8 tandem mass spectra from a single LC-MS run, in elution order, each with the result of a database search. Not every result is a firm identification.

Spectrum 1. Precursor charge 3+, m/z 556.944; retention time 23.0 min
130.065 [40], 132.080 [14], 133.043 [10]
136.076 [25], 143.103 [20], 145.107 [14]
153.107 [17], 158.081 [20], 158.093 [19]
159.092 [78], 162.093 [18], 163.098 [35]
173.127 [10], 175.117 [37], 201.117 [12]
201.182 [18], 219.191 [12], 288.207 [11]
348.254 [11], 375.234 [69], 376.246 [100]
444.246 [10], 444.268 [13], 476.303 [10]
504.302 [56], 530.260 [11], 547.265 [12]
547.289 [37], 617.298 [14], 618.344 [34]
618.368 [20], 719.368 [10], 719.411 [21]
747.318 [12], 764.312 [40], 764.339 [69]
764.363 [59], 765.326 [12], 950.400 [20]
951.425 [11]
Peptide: (+304.21)-AGAGTGGGAEGSWMR
Certainty: weak
Marked peaks: y1 +R at 175.117, y6 at 765.326, y9 +GGA at 950.400, b1 +(+304.21)-A at 376.246, b3 +GA at 504.302, y1-NH3 at 158.093, y6-H2O at 747.318, a1 at 348.254, a3 at 476.303, W immonium at 159.092

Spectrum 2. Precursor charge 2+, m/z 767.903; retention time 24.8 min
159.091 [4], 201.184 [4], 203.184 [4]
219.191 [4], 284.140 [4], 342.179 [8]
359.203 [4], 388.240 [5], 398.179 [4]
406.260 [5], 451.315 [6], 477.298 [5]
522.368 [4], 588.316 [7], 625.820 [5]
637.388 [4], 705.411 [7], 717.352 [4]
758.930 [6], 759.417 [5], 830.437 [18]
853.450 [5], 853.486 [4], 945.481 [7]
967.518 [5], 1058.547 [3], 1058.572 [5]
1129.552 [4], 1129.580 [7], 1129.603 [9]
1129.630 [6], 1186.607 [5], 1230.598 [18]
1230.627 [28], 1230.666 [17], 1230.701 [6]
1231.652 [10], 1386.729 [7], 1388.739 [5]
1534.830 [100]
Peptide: (+304.21)-TALC(+57.02)ADPAAGAGR
Certainty: weak
Marked peaks: y12 at 1129.552, b1 +(+304.21)-T at 406.260, b2 +A at 477.298

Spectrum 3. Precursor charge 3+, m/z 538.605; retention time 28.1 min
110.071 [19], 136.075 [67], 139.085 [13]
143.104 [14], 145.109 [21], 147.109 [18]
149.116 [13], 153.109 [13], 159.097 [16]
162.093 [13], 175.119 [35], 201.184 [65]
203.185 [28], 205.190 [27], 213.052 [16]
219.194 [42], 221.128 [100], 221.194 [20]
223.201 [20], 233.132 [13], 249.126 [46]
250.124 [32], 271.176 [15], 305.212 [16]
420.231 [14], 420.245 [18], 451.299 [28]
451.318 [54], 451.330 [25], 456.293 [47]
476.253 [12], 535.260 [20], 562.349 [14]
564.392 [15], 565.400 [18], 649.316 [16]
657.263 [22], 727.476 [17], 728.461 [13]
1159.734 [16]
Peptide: unassigned

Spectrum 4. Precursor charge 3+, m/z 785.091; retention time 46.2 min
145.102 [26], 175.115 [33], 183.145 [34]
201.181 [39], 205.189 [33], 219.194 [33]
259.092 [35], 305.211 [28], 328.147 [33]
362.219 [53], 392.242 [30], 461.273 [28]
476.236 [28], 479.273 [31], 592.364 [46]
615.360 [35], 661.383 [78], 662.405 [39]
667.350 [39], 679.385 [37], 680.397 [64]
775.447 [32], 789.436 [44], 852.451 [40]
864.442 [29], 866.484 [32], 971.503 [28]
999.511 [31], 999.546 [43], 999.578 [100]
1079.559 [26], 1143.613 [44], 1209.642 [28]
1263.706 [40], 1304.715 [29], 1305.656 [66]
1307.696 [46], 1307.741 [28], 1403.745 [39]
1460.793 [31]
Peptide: no confident match

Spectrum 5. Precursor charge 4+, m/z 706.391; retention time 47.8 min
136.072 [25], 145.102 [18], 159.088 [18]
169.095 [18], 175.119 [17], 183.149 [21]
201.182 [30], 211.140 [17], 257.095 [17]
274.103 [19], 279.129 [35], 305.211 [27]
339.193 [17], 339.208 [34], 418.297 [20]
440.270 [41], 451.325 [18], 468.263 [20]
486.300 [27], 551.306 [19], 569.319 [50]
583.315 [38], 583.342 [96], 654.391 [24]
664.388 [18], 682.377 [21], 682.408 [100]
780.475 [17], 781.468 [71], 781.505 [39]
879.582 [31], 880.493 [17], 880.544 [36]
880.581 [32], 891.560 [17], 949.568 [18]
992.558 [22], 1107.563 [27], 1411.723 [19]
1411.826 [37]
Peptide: no reliable match

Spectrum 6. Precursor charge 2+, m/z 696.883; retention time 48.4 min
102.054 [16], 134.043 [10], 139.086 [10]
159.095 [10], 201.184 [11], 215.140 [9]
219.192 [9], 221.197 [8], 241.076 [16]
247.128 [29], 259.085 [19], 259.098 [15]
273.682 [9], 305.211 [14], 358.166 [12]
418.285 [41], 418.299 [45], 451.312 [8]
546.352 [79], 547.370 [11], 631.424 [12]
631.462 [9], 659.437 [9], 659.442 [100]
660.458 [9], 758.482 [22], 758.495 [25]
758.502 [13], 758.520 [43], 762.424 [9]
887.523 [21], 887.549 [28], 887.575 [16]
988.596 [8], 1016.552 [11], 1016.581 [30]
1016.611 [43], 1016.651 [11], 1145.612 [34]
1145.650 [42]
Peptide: unidentified

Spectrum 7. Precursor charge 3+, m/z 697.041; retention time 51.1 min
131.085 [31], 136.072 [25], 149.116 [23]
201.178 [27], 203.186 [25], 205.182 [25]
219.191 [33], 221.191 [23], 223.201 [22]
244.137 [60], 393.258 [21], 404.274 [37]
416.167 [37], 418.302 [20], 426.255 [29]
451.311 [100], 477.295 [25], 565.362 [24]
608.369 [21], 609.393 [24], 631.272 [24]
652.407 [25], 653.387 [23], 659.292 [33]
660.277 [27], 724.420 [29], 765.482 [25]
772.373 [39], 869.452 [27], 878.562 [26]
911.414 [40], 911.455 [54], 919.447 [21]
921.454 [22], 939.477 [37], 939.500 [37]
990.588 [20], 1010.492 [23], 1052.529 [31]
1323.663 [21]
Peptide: not identified

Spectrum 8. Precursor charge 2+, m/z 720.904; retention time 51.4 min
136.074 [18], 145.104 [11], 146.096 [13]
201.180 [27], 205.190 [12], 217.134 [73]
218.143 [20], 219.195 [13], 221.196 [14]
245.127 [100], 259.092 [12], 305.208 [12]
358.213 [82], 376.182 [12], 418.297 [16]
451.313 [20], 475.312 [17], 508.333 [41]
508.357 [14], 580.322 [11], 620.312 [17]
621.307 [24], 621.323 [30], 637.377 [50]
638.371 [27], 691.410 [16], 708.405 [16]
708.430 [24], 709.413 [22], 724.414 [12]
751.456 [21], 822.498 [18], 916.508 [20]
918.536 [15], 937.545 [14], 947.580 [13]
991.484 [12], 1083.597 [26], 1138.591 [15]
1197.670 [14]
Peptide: unidentified

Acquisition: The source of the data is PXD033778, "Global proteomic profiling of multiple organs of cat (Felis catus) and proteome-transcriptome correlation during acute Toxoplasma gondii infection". Source species: Felis catus. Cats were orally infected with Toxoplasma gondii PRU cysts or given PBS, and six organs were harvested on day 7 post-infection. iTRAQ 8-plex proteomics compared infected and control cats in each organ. Conditions of this sample: time: 7 days post-infection. Enzymatic digestion was performed using trypsin. MS instrument: TripleTOF 5600.